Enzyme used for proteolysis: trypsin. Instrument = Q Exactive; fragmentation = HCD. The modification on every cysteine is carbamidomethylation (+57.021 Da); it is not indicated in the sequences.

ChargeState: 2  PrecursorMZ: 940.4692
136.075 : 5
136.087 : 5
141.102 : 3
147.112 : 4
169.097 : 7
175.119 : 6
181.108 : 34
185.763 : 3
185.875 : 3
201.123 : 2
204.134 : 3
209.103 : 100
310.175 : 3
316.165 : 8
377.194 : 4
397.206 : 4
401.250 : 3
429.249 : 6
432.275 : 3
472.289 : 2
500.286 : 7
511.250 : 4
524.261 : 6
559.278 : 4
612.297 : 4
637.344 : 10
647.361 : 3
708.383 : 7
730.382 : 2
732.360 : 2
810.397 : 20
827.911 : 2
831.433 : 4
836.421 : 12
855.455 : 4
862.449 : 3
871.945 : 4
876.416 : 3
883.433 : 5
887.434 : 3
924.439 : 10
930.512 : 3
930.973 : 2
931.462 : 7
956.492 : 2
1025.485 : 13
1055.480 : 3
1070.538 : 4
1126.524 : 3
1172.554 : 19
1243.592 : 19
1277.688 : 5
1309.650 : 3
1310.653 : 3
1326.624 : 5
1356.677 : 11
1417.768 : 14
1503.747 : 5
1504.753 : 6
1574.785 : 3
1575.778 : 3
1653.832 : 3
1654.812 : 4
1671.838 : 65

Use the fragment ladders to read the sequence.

A neutral mass of 1878.924 Da follows from the precursor at m/z 940.4692 with charge 2+.

With water plus a proton (19.018) as the starting point, the y ladder from the C-terminus reads:
y1 147.112: +128.094 = K
y2 310.175: +163.063 = Y
y3 397.206: +87.031 = S
y4 511.250: +114.044 = N
y5 612.297: +101.047 = T
y7 810.397: +198.100 = a gap that may be P + T (this step gives no order)
y8 924.439: +114.042 = N
y9 1025.485: +101.046 = T
y10 1172.554: +147.069 = F
y11 1243.592: +71.038 = A
y12 1356.677: +113.085 = L/I
y13 1503.747: +147.070 = F
y14 1574.785: +71.038 = A
y15 1671.838: +97.053 = P
The whole peptide (MH+) lies 208.09 above the last y ion, matching a gap that may be A + H (this step gives no order)

b series from the N-terminal end, starting value H+ (1.007):
b2 209.103: +208.096 = a gap that may be A + H (this step gives no order)
b4 377.194: +168.091 = a gap that may be A + P (this step gives no order)
b5 524.261: +147.067 = F
b6 637.344: +113.083 = L/I
b7 708.383: +71.039 = A
b8 855.455: +147.072 = F
b9 956.492: +101.037 = T
b10 1070.538: +114.046 = N

From these steps alone: <208.096>PAFLAFTN<198.100>TNSYK. L = Leu or Ile.

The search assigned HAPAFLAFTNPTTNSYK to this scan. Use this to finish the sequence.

The gap of 208.096 is HA, calculated 208.096.
The gap of 198.100 is PT, calculated 198.100.
Its calculated mass is 1878.926 Da, and the precursor gives 1878.924.

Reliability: 99%
Peak labels: y1 (147.11); y2 (310.18); y3 (397.21); y4 (511.25); y5 (612.30); y7 (810.40); y8 (924.44); y9 (1025.49); y10 (1172.55); y11 (1243.59); y12 (1356.68); y13 (1503.75); y14 (1574.79); y15 (1671.84); y15^2+ (836.42); y16^2+ (871.95); b2 (209.10); b4 (377.19); b5 (524.26); b6 (637.34); b7 (708.38); b8 (855.46); b9 (956.49); b10 (1070.54); y15-18 (1653.83); y15-17 (1654.81); y15-17^2+ (827.91); a2 (181.11); p-18^2+ (931.46); internal AP-28 (141.10); internal AP (169.10); internal PAF (316.17); internal PAFL (429.25); internal PAFLA (500.29); imm. Y (136.08); y13 M+1 (1504.75); y14 M+1 (1575.78)